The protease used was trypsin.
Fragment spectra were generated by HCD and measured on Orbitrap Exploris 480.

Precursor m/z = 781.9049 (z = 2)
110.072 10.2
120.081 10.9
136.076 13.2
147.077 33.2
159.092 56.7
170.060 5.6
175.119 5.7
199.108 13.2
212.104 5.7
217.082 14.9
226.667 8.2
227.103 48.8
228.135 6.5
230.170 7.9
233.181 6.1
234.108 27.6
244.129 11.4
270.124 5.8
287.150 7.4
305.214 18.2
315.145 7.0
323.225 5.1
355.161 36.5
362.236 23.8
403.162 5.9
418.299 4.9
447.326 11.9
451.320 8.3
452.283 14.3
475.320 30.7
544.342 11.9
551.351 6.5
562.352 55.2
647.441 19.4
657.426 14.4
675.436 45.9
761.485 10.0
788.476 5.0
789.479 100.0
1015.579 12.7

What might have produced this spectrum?
(+304.21)-GISLNPEQWSQ, 99%

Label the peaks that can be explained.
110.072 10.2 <?>
120.081 10.9 <?>
136.076 13.2 <?>
147.077 33.2 <y1>
159.092 56.7 <imm W>
170.060 5.6 <?>
175.119 5.7 <?>
199.108 13.2 <internal PE-CO>
212.104 5.7 <internal NP>
217.082 14.9 <y2-NH3>
226.667 8.2 <?>
227.103 48.8 <internal PE>
228.135 6.5 <internal LN>
230.170 7.9 <?>
233.181 6.1 <?>
234.108 27.6 <y2>
244.129 11.4 <?>
270.124 5.8 <?>
287.150 7.4 <internal QW-CO>
305.214 18.2 <cleaved tag>
315.145 7.0 <internal QW>
323.225 5.1 <?>
355.161 36.5 <internal PEQ>
362.236 23.8 <b1>
403.162 5.9 <y3-NH3>
418.299 4.9 <?>
447.326 11.9 <a2>
451.320 8.3 <?>
452.283 14.3 <?>
475.320 30.7 <b2>
544.342 11.9 <b3-H2O>
551.351 6.5 <?>
562.352 55.2 <b3>
647.441 19.4 <a4>
657.426 14.4 <b4-H2O>
675.436 45.9 <b4>
761.485 10.0 <a5>
788.476 5.0 <?>
789.479 100.0 <b5>
1015.579 12.7 <b7>

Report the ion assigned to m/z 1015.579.
At m/z 1015.579: b7, corresponding to the first 7 residues (GISLNPE), charge 1+.

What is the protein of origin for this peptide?
Activated RNA polymerase II transcriptional coactivator p15 (SUB1, P53999), residues 102 to 112.